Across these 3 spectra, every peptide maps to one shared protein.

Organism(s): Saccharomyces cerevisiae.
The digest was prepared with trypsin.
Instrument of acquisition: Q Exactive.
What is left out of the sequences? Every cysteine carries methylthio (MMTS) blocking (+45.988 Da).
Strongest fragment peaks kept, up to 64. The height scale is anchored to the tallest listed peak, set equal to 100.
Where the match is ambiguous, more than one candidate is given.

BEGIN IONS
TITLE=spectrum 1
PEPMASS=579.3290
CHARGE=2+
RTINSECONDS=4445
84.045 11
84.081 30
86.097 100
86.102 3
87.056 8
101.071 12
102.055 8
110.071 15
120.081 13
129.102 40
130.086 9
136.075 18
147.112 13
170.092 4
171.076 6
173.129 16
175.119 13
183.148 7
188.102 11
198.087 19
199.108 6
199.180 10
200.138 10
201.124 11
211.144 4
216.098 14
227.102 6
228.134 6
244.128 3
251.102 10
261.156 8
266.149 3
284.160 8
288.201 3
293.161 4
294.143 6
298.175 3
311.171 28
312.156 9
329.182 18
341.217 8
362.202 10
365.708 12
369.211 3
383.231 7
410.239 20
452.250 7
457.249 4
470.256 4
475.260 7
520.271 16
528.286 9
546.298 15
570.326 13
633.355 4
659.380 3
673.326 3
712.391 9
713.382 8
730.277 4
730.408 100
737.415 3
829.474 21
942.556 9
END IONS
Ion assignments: Q-NH3 immonium (84.05); K-NH3 immonium (84.08); L/I immonium (86.10); N immonium (87.06); a1 (101.07); y1-H2O (129.10); y1-NH3 (130.09); y1 (147.11); int(SI-CO) (173.13); int(PL-CO) (183.15); a2 (188.10); b2-H2O (198.09); int(SI) (201.12); int(PL) (211.14); b2 (216.10); y2-NH3 (244.13); y2 (261.16); int(PLS) (298.18); b3-H2O (311.17); b3-NH3 (312.16); b3 (329.18); y3 (362.20); y7++ (365.71); int(PLSA) (369.21); b4-H2O (410.24); int(PLSAT) (470.26); y5 (520.27); precursor-H2O++ (570.33); y6 (633.36); y7-H2O (712.39); y7-NH3 (713.38); y7 (730.41); y8 (829.47); y9 (942.56)
Putative IDs:
#1 QSIVPLSATNK (high)

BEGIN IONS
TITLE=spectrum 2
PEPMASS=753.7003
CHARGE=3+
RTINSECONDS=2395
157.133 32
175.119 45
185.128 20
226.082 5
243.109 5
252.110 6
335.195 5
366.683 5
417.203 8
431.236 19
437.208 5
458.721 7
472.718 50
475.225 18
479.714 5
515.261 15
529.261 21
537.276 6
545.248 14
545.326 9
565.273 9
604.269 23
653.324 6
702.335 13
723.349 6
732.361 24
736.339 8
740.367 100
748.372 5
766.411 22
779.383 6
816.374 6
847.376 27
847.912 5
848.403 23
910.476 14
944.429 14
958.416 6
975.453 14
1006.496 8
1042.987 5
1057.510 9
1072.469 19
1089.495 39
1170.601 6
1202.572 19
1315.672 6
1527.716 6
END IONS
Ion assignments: a2 (157.13); y1 (175.12); b2 (185.13); int(NQ) (243.11); int(NH) (252.11); y6++ (366.68); b8++ (472.72); y4 (475.23); y8-NH3++ (479.71); b9++ (529.26); a5 (537.28); y9++ (545.25); b5 (565.27); y5 (604.27); b6 (702.34); y6 (732.36); y13++ (779.38); b7 (816.37); y14++ (847.91); b8 (944.43); y8-NH3 (958.42); y8 (975.45); b18++ (1042.99); b9 (1057.51); y9-NH3 (1072.47); y9 (1089.50); b10 (1170.60); y10 (1202.57); y11 (1315.67); b13 (1527.72)
Putative IDs:
#1 AIENHHNQLLNQDKENADR (high)

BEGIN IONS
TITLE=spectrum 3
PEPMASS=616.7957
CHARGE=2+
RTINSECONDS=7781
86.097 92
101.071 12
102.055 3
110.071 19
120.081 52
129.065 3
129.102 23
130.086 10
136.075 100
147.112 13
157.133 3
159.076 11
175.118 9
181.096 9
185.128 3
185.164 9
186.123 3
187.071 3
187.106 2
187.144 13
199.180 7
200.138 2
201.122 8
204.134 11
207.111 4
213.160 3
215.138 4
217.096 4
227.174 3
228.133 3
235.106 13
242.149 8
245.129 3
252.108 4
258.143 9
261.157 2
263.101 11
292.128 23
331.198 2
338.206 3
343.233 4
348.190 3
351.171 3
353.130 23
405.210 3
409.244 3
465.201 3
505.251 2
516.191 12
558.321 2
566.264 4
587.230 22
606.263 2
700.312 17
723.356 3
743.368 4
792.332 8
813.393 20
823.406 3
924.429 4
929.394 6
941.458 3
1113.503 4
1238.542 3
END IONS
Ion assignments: L/I immonium (86.10); a2 (101.07); b2 (129.07); y1-H2O (129.10); y1-NH3 (130.09); Y immonium (136.08); y1 (147.11); int(IA-CO) (157.13); int(IA) (185.13); y2-H2O (186.12); y2-NH3 (187.11); int(LI-CO) (199.18); y2 (204.13); int(AY-CO) (207.11); int(LI) (227.17); int(AY) (235.11); int(QL) (242.15); b3 (292.13); int(IAY) (348.19); y3 (353.13); int(YQL) (405.21); y4 (516.19); y5 (587.23); y6 (700.31); y7 (813.39); y8-NH3 (924.43); y8 (941.46)
Putative IDs:
#1 GAYQLIAYCGK (high)

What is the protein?
Ubiquitin carboxyl-terminal hydrolase 2 (UBP2, Q01476).

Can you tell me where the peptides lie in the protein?
AIENHHNQLLNQDKENADR (11-29), GAYQLIAYCGK (492-502), QSIVPLSATNK (981-991).

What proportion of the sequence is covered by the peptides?
They account for 41 of the protein's 1272 residues (3%).